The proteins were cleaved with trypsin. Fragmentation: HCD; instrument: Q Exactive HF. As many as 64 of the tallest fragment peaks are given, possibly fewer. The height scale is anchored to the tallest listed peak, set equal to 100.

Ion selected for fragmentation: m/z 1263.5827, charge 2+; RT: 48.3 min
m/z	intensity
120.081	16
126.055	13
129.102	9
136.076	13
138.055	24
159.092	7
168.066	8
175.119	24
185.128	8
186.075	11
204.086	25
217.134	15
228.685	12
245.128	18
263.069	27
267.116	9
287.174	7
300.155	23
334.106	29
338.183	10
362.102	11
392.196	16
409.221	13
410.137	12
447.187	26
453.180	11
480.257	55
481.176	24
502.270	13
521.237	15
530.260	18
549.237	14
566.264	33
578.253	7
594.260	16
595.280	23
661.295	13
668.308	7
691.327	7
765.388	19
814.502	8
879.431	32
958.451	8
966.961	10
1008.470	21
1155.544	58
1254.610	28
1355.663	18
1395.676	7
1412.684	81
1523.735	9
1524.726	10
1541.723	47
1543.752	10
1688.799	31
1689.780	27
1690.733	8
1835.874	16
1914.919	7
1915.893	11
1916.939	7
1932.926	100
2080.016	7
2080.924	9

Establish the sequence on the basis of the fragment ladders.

Precursor: m/z 1263.5827; charge: 2+; neutral mass: 2525.151 Da.

y-ion ladder, read starting at the C-terminus, from H2O plus a proton (19.018):
y1 175.119: +156.101 = R
y2 338.183: +163.064 = Y
y3 409.221: +71.038 = A
y4 480.257: +71.036 = A
y5 595.280: +115.023 = D
y7 765.388: +170.108 = a mass that would fit A + V, or G + L/I
y8 879.431: +114.043 = N
y9 1008.470: +129.039 = E
y10 1155.544: +147.074 = F
y11 1254.610: +99.066 = V
y12 1355.663: +101.053 = T
y13 1412.684: +57.021 = G
y14 1541.723: +129.039 = E
y15 1688.799: +147.076 = F
y16 1835.874: +147.075 = F
y17 1932.926: +97.052 = P
How far from the last y ion to MH+? 593.23 = residues left unassigned

In the b series, reading runs from the N-terminus and begins at a proton (1.007):
b2 185.128: +184.121 = a mass that would fit A + L/I
b3 300.155: +115.027 = D
b4 447.187: +147.032 = M(+15.99)
b5 594.260: +147.073 = F

Combined: <184.121>DM[Oxidation]FPFFEGTVFEN<170.108>DAAYR. These steps give only the mass of each gap.

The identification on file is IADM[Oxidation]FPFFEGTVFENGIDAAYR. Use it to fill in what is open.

The gap of 184.121 is IA, calculated 184.121.
The gap of 170.108 is GI, calculated 170.106.
Calculated mass 2525.157 Da; observed 2525.151 Da.

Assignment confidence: 0.99
Ions assigned: y17 = 1932.926, y13 = 1412.684, y10 = 1155.544, y4 = 480.257, y14 = 1541.723, a5 = 566.264, y8 = 879.431, y15 = 1688.799, ADM[Oxidation] internal = 334.106, y11 = 1254.610, DM[Oxidation] internal = 263.069, b4 = 447.187, ADM[Oxidation]F internal = 481.176, y1 = 175.119, y5 = 595.280, b3 = 300.155, y9 = 1008.470, y7 = 765.388, FP internal = 245.128, y12 = 1355.663, b5-CH4SO = 530.260, y16 = 1835.874, b5 = 594.260, y3-NH3 = 392.196, Imm-F = 120.081, FP-CO internal = 217.134, PFFE internal = 521.237, y3 = 409.221, Imm-Y = 136.076, DM[Oxidation]F internal = 410.137, y17-NH3 = 1915.893, y17++ = 966.961, y2 = 338.183, y17-NH3++ = 958.451, b2 = 185.128, y17-H2O = 1914.919, y5-NH3 = 578.253